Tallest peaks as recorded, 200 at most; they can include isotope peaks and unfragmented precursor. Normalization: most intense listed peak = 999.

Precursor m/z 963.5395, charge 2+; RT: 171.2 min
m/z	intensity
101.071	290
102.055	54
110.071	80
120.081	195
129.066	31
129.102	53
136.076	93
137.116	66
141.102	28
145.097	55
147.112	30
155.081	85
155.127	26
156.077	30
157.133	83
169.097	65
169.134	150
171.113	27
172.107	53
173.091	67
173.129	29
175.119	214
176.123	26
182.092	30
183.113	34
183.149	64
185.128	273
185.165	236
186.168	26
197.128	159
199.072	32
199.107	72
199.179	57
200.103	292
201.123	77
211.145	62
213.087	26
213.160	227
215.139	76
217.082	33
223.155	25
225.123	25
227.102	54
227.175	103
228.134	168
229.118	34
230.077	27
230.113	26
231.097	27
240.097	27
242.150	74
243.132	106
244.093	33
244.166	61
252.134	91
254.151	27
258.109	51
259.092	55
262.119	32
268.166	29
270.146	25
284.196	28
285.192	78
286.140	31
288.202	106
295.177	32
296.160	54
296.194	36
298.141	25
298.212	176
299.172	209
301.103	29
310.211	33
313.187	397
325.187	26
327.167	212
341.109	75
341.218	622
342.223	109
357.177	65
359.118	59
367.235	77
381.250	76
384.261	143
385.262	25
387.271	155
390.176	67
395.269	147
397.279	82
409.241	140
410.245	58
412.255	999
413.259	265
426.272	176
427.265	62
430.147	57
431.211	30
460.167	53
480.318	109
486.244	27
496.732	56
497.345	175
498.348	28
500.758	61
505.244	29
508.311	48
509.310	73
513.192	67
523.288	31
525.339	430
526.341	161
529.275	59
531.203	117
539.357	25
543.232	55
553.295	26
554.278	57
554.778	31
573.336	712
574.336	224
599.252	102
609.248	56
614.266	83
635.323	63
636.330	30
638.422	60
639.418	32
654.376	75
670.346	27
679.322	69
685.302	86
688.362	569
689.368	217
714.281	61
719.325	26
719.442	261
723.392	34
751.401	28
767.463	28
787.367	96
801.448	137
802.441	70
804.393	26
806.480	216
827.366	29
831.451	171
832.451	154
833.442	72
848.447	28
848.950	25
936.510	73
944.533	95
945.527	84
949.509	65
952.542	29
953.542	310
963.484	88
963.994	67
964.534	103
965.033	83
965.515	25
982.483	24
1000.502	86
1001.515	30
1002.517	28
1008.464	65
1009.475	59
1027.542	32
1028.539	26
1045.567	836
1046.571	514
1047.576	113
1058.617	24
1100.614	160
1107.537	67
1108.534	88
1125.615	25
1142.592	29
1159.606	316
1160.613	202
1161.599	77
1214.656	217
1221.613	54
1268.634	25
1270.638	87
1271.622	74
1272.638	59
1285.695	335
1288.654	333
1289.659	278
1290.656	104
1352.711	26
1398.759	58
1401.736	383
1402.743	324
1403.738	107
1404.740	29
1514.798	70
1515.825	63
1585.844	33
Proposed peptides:
- LVQAIIENPFLN[Deamidated]GEVIR (confident, 99%)
Mods: deamidation on N12
Monoisotopic mass: 1925.0622 Da
Precursor error: +1.2 ppm
Precursor neutral mass: 1925.064 Da
Order not shown by the fragments: L1-V2, P9-F10, G13-E14
Peak identities:
101.071	imm Q
102.055	imm E
120.081	imm F
157.133	int. AI-CO
172.107	int. QA-CO
175.119	y1
176.123	y1 isotope
185.128	int. AI
185.165	a2
186.168	a2 isotope
199.179	int. II-CO
200.103	int. QA
201.123	int. LN[Deamidated]-CO
213.160	b2
215.139	int. IE-CO
225.123	int. IE-H2O
227.175	int. II
228.134	int. VQ
229.118	int. LN[Deamidated]
243.132	int. IE
244.093	int. EN
286.140	int. LN[Deamidated]G
288.202	y2
298.212	int. AII
299.172	int. VQA
313.187	int. QAI
341.218	b3
342.223	b3 isotope
357.177	int. IEN
384.261	a4
385.262	a4 isotope
387.271	y3
412.255	b4
413.259	b4 isotope
426.272	int. QAII
497.345	a5
498.348	a5 isotope
508.311	b5-NH3
523.288	y9^2
525.339	b5
526.341	b5 isotope
573.336	y5
574.336	y5 isotope
638.422	b6
670.346	y6-H2O
688.362	y6
689.368	y6 isotope
767.463	b7
801.448	y7
1045.567	y9
1046.571	y9 isotope
1047.576	y9 2nd isotope
1142.592	y10-NH3
1159.606	y10
1160.613	y10 isotope
1270.638	y11-H2O
1271.622	y11-NH3
1288.654	y11
1289.659	y11 isotope
1290.656	y11 2nd isotope
1401.736	y12
1402.743	y12 isotope
1403.738	y12 2nd isotope
1404.740	y12 3rd isotope
1585.844	y14

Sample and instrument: Organism: Homo sapiens. Conditions of this sample: material: formalin-fixed paraffin-embedded tumor tissue; clinical group: diffuse large B-cell lymphoma; mixed: patient tumor and super-SILAC cell line standard; extract: tryptic peptides, strong anion exchange fractionation. Fragmentation mode: HCD.